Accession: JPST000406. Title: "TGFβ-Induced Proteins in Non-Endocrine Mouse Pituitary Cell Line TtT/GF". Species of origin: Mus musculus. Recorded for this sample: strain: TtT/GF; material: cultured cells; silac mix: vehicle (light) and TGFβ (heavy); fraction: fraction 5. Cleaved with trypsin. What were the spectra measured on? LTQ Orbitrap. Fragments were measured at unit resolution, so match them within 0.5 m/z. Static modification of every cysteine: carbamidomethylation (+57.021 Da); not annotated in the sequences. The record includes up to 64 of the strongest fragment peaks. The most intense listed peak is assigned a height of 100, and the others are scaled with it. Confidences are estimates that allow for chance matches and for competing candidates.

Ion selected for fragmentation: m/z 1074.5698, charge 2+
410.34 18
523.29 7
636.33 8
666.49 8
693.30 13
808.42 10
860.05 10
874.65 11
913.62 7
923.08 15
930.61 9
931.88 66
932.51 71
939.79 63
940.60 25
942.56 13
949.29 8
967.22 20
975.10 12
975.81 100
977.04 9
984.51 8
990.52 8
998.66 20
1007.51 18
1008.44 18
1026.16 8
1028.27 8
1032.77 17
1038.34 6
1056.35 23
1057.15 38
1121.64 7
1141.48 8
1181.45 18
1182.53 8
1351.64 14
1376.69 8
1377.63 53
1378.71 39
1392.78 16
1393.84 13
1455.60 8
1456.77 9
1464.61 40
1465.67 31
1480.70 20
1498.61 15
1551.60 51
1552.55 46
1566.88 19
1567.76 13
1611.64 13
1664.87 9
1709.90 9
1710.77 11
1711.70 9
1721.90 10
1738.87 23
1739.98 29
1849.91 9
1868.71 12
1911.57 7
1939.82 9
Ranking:
1. VVSPTISSPVCQEQLIEAGK[+6.0201] | very strong, 99%
Modifications: a heavy SILAC label on K20
Elemental formula: C86[13C]6H156N24O32S
Precursor mass error: +0.5 ppm
Intensity explained: 48%
Cleavages seen: 10 of 19
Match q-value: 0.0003
Protein: Talin-2 (Tln2, Q71LX4)
Protein's organism: Mus musculus
Marked peaks:
410.34 18 y4
523.29 7 y5
636.33 8 y6
666.49 8 b7-H2O
693.30 13 n/a
808.42 10 n/a
860.05 10 n/a
874.65 11 n/a
913.62 7 n/a
923.08 15 y17-H2O++
930.61 9 n/a
931.88 66 y17++
932.51 71 n/a
939.79 63 n/a
940.60 25 n/a
942.56 13 n/a
949.29 8 b10-H2O
967.22 20 n/a
975.10 12 n/a
975.81 100 y18++
977.04 9 n/a
984.51 8 n/a
990.52 8 n/a
998.66 20 n/a
1007.51 18 n/a
1008.44 18 n/a
1026.16 8 n/a
1028.27 8 n/a
1032.77 17 n/a
1038.34 6 n/a
1056.35 23 n/a
1057.15 38 n/a
1121.64 7 n/a
1141.48 8 n/a
1181.45 18 y10
1182.53 8 y10 13C
1351.64 14 n/a
1376.69 8 n/a
1377.63 53 y12
1378.71 39 y12 13C
1392.78 16 n/a
1393.84 13 n/a
1455.60 8 n/a
1456.77 9 n/a
1464.61 40 y13
1465.67 31 y13 13C
1480.70 20 n/a
1498.61 15 n/a
1551.60 51 y14
1552.55 46 y14 13C
1566.88 19 n/a
1567.76 13 n/a
1611.64 13 n/a
1664.87 9 y15
1709.90 9 n/a
1710.77 11 a16
1711.70 9 n/a
1721.90 10 b16-NH3
1738.87 23 b16
1739.98 29 b16 13C
1849.91 9 b17-H2O
1868.71 12 n/a
1911.57 7 n/a
1939.82 9 n/a